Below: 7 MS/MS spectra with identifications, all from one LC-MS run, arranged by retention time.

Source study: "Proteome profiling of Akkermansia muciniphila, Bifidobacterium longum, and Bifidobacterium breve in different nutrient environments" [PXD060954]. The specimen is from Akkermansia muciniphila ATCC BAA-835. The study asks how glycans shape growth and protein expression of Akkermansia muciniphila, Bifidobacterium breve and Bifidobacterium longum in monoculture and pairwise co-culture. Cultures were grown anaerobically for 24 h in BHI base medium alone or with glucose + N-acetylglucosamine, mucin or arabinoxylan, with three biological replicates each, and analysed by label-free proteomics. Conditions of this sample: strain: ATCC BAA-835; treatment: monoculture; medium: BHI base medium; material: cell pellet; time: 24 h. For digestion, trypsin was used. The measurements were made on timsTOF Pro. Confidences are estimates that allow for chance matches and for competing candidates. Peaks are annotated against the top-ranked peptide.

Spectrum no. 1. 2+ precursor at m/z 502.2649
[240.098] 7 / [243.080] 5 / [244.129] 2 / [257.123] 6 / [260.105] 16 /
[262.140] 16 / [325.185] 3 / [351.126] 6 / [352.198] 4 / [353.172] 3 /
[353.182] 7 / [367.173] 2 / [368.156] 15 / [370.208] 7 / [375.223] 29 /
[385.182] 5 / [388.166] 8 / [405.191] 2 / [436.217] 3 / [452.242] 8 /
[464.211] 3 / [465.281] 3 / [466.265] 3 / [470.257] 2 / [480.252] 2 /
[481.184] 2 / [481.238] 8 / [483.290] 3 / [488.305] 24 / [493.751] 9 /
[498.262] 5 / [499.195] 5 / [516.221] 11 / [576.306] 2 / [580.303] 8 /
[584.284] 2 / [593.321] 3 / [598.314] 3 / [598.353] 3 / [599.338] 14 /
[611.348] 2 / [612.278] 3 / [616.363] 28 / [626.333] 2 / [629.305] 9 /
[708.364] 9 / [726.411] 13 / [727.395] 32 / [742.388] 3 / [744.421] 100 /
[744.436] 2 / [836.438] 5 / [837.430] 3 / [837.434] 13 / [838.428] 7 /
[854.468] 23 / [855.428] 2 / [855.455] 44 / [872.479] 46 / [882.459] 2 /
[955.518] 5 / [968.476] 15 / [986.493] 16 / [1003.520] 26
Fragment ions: 262.140: y2 +DK, 375.223: y3 +L, 488.305: y4 +I, 616.363: y5 +Q, 744.421: y6 +Q, 872.479: y7 +Q, 260.105: b2 +MQ, 388.166: b3 +Q, 516.221: b4 +Q, 629.305: b5 +I, 742.388: b6 +L, 244.129: y2-H2O, 598.353: y5-H2O, 599.338: y5-NH3, 726.411: y6-H2O, 727.395: y6-NH3, 854.468: y7-H2O, 855.455: y7-NH3, 243.080: b2-NH3, 499.195: b4-NH3, 612.278: b5-NH3, 493.751: p-NH3++, 1003.520: p, 257.123: internal-QQ, 370.208: internal-QQI, 385.182: internal-QQQ, 470.257: internal-QILD, 483.290: internal-QQIL, 498.262: internal-QQQI
Rank 1: MQQQILDK (confidence 0.99)
Backbone bonds with an ion: 6 of 7
From protein: Pyruvate flavodoxin/ferredoxin oxidoreductase domain protein (Amuc_0799, B2UQ98)
Taxon: Akkermansia muciniphila
Residues whose order the peaks leave open: D7-K8

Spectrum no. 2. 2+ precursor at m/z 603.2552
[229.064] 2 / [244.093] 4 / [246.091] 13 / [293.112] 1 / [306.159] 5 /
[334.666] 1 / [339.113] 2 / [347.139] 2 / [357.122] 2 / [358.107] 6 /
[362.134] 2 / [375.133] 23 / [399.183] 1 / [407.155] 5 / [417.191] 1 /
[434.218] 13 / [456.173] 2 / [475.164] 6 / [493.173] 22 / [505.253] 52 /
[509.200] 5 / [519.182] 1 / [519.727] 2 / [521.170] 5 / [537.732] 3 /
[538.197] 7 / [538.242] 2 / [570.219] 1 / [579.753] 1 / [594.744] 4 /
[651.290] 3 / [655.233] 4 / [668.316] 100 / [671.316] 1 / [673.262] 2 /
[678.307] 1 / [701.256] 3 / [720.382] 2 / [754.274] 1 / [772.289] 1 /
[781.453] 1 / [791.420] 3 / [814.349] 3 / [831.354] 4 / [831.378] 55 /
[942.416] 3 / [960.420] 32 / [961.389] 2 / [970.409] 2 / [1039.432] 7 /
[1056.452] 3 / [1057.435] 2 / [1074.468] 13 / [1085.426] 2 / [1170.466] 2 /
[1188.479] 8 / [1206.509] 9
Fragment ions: 306.159: y2 +MR, 434.218: y3 +Q, 505.253: y4 +A, 668.316: y5 +Y, 334.666: y5++, 831.378: y6 +Y, 960.420: y7 +E, 1074.468: y8 +N, 537.732: y8++, 246.091: b2 +MN, 375.133: b3 +E, 538.197: b4 +Y, 701.256: b5 +Y, 772.289: b6 +A, 417.191: y3-NH3, 651.290: y5-NH3, 814.349: y6-NH3, 942.416: y7-H2O, 1056.452: y8-H2O, 1057.435: y8-NH3, 229.064: b2-NH3, 357.122: b3-H2O, 358.107: b3-NH3, 521.170: b4-NH3, 754.274: b6-H2O, 347.139: a3, 673.262: a5, 594.744: p-NH3++, 244.093: internal-NE, 293.112: internal-EY, 407.155: internal-NEY, 456.173: internal-EYY, 570.219: internal-NEYY
Rank 1: MNEYYAQMR (confidence 0.99)
Backbone bonds with an ion: 7 of 8
From protein: Beta-galactosidase (Amuc_0771, B2UQ71)
Taxon: Akkermansia muciniphila
Residues whose order the peaks leave open: M8-R9

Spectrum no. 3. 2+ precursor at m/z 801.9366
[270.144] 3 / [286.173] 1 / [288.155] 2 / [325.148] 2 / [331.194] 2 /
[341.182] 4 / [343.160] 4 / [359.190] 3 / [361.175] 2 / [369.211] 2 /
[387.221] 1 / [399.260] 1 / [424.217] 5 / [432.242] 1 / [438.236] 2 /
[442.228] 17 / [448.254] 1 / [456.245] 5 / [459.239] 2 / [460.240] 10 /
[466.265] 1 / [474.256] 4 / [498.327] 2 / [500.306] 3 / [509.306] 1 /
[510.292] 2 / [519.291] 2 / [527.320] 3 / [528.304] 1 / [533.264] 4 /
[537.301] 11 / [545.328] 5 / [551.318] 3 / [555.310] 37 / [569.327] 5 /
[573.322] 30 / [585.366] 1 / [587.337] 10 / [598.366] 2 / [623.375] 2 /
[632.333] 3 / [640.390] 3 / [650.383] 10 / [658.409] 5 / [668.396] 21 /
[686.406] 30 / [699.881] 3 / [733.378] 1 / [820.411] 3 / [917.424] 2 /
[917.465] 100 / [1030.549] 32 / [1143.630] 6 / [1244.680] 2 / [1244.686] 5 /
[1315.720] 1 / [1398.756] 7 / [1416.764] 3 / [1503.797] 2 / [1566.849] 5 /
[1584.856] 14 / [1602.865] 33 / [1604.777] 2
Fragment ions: 533.264: y5, 632.333: y6 +V, 733.378: y7 +T, 820.411: y8 +S, 917.465: y9 +P, 459.239: y9++, 1030.549: y10 +L, 1143.630: y11 +I, 1244.686: y12 +T, 1315.720: y13 +A, 1416.764: y14 +T, 1503.797: y15 +S, 288.155: b3 +VST, 359.190: b4 +A, 460.240: b5 +T, 573.322: b6 +I, 686.406: b7 +L, 1398.756: y14-H2O, 699.881: y14-H2O++, 270.144: b3-H2O, 341.182: b4-H2O, 442.228: b5-H2O, 555.310: b6-H2O, 668.396: b7-H2O, 331.194: a4, 432.242: a5, 545.328: a6, 658.409: a7, 1602.865: p, 286.173: internal-ATI, 387.221: internal-TATI, 399.260: internal-ATIL
Rank 1: VSTATILPSTVTAGER (confidence 0.99)
Backbone bonds with an ion: 11 of 15
From protein: Uncharacterized protein (Amuc_1229, B2URG9)
Taxon: Akkermansia muciniphila
Residues whose order the peaks leave open: T12-R16

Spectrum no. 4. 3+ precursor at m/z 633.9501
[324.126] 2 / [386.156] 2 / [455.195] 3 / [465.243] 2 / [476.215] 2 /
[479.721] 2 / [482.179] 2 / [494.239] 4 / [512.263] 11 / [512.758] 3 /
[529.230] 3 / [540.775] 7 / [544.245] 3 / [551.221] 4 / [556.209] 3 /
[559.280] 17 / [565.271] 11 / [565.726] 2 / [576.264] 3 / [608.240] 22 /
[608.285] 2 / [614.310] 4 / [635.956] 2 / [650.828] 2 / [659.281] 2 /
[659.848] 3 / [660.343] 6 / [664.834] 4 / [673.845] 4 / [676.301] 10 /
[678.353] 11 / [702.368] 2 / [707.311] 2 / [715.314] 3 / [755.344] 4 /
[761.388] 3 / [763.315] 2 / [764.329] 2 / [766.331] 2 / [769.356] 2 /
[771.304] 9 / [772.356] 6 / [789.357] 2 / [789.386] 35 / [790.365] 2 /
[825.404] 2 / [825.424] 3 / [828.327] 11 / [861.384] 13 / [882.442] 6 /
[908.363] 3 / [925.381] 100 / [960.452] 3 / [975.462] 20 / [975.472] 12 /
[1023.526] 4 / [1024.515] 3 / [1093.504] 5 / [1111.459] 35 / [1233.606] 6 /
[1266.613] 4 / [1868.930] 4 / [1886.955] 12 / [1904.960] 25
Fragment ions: 551.221: y4, 608.240: y5 +G, 771.304: y6 +Y, 386.156: y6++, 828.327: y7 +G, 925.381: y8 +P, 1111.459: y9 +W, 529.230: b5, 676.301: b6 +F, 789.386: b7 +I, 975.472: b8 +W, 565.271: b10++ +PG, 544.245: y5-CH4SO, 707.311: y6-CH4SO, 764.329: y7-CH4SO, 861.384: y8-CH4SO, 908.363: y8-NH3, 659.281: b6-NH3, 772.356: b7-NH3, 479.721: b8-NH3++, 761.388: a7
Rank 1: DKNGNFIWPGYGDNM(+15.99)R (confidence 0.99)
Backbone bonds with an ion: 8 of 15
From protein: Phosphoenolpyruvate carboxykinase [GTP] (pckG, B2URF0)
Taxon: Akkermansia muciniphila
Residues whose order the peaks leave open: D1-N5, D13-R16

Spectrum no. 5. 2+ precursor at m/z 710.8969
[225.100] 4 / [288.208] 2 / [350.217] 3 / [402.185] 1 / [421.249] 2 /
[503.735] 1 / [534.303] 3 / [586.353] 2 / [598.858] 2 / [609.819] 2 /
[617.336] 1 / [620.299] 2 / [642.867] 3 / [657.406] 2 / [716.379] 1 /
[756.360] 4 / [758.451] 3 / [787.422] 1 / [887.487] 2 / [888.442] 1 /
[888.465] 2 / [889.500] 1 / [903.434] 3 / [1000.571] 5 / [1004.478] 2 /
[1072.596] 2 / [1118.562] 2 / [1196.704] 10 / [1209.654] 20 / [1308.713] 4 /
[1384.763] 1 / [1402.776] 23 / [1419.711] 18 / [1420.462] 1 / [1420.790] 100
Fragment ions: 288.208: y2 +LR, 657.406: y6, 758.451: y7 +T, 887.487: y8 +E, 1000.571: y9 +L, 1196.704: y11 +PV, 598.858: y11++, 225.100: b2 +HS, 534.303: b5 +PVL, 1420.790: p
Rank 1: HSPVLETANALLR (confidence 0.90)
Backbone bonds with an ion: 6 of 12
From protein: non-specific protein-tyrosine kinase (Amuc_2078, B2UPB6)
Taxon: Akkermansia muciniphila
Residues whose order the peaks leave open: H1-S2, P3-V4, A8-L11, L12-R13

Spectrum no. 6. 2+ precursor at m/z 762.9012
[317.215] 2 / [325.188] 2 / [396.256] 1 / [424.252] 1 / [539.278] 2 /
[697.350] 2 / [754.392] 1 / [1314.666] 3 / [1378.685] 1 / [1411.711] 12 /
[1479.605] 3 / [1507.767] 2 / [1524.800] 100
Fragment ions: 317.215: y3 +LGK, 1411.711: y12, 1378.685: b12, 697.350: y12-H2O++, 754.392: p-NH3++, 1524.800: p
Rank 1: LSHLDERELDLGK (confidence 0.90)
Backbone bonds with an ion: 3 of 12
From protein: Cysteine--tRNA ligase (cysS, B2UQX2)
Taxon: Akkermansia muciniphila
Residues whose order the peaks leave open: S2-D10, L11-G12

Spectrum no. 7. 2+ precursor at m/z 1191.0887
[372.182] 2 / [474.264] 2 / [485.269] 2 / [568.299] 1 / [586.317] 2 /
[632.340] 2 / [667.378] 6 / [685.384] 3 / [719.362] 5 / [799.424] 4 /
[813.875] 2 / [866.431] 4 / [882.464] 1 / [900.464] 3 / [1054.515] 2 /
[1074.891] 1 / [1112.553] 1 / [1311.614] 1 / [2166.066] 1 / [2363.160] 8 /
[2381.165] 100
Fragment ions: 474.264: y4, 719.362: y7 +SGT, 866.431: y8 +F, 2166.066: y23, 372.182: b5, 485.269: b6 +L, 586.317: b7 +T, 685.384: b8 +V, 799.424: b9 +N, 900.464: b10 +T, 568.299: b7-H2O, 667.378: b8-H2O, 882.464: b10-H2O, 1054.515: b12-NH3, 1311.614: b16-H2O, 2381.165: p
Rank 1: SAGGVLTVNTGNSGGGSVFSGTLEGR (confidence 0.90)
Backbone bonds with an ion: 10 of 25
From protein: Outer membrane autotransporter barrel domain protein (Amuc_1283, B2URM3)
Taxon: Akkermansia muciniphila
Residues whose order the peaks leave open: S1-G3, G4-V5, G11-V18, S20-T22, L23-R26